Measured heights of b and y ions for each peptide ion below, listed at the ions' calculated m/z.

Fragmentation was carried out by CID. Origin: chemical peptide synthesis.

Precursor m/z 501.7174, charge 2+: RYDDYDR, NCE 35
* (175.1190, 30) <y1>
* (290.1459, 150) <y2>
* (320.1717, 80) <b2>
* (423.6669, 30) <y6++>
* (435.1987, 220) <b3>
* (453.2092, 910) <y3>
* (550.2256, 1000) <b4>
* (568.2361, 130) <y4>
* (683.2631, 50) <y5>
* (846.3264, 40) <y6>

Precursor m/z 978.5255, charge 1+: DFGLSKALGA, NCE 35
* (320.1241, 70) <b3>
* (433.2082, 60) <b4>
* (459.2926, 50) <y5>
* (520.2402, 110) <b5>
* (546.3246, 70) <y6>
* (648.3351, 90) <b6>
* (659.4086, 20) <y7>
* (716.4301, 60) <y8>
* (719.3723, 480) <b7>
* (832.4564, 1000) <b8>
* (863.4985, 290) <y9>
* (889.4778, 270) <b9>

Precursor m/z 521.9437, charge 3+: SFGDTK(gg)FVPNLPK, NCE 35
* (235.1077, 40) <b2>
* (244.1656, 90) <y2>
* (284.6763, 160) <y5++>
* (334.2105, 40) <y6++>
* (357.2496, 190) <y3>
* (375.6745, 60) <b6++>
* (407.1561, 70) <b4>
* (449.2087, 70) <b7++>
* (471.2926, 20) <y4>
* (498.7429, 630) <b8++>
* (508.2038, 80) <b5>
* (568.3453, 1000) <y5>
* (579.3375, 40) <y9++>
* (636.8510, 30) <y10++>
* (660.8328, 40) <b11++>
* (665.3617, 320) <y11++>
* (667.4138, 90) <y6>
* (738.8959, 10) <y12++>
* (750.3417, 50) <b6>
* (814.4822, 60) <y7>
* (897.4101, 60) <b7>
* (996.4785, 40) <b8>

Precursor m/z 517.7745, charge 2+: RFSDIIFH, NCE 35
* (156.0768, 280) <y1>
* (303.1452, 380) <y2>
* (304.1768, 40) <b2>
* (416.2292, 60) <y3>
* (440.2398, 10) <b7++>
* (506.2358, 300) <b4>
* (529.3133, 140) <y4>
* (619.3198, 150) <b5>
* (731.3723, 20) <y6>
* (732.4039, 620) <b6>
* (878.4407, 30) <y7>
* (879.4723, 1000) <b7>

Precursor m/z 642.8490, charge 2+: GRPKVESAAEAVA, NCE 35
* (214.1299, 30) <b2>
* (439.2776, 30) <b4>
* (448.7511, 70) <b9++>
* (487.7613, 30) <y10++>
* (513.2723, 130) <b10++>
* (531.2773, 10) <y6>
* (536.2877, 30) <y11++>
* (538.3460, 150) <b5>
* (548.7909, 450) <b11++>
* (598.3251, 1000) <b12++>
* (614.3383, 40) <y12++>
* (667.3886, 60) <b6>
* (754.4206, 30) <b7>
* (825.4577, 60) <b8>
* (846.4203, 20) <y9>
* (896.4948, 60) <b9>
* (1025.5375, 40) <b10>
* (1071.5681, 20) <y11>
* (1096.5746, 30) <b11>